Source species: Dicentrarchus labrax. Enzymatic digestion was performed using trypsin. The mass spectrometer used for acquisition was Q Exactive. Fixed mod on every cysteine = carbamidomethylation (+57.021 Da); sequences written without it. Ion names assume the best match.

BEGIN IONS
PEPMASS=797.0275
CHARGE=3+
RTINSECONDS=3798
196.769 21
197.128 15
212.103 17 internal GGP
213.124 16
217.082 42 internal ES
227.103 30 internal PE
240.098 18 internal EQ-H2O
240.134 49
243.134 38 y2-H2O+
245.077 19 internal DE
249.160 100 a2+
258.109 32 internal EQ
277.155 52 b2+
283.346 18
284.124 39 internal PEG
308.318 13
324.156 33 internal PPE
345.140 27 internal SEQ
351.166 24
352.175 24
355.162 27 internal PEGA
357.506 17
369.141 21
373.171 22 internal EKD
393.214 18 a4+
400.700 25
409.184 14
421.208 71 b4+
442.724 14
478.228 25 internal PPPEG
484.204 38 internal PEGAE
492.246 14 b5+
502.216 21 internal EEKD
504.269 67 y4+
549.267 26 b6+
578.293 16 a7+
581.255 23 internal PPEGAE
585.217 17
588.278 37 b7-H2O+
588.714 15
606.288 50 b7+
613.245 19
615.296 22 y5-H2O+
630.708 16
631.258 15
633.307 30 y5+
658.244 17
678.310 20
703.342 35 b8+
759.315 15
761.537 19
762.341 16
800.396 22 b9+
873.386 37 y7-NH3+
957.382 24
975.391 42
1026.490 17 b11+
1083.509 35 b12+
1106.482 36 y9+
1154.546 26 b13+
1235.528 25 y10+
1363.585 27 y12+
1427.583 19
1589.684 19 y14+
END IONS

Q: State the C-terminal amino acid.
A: Leucine or isoleucine, written L/I.

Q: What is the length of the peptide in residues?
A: Residues: 23.

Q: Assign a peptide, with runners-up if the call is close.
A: LYGSAGGPPPEGAESEQEEKDEL (prob. 0.99)

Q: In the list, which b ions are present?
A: b2, b4, b5, b6, b7, b8, b9, b11, b12 and b13.

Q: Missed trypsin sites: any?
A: Cleavage did not occur after K20; the total is 1.

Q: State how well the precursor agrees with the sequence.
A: From the calculated m/z, 797.0274, an error of +0.1 ppm follows.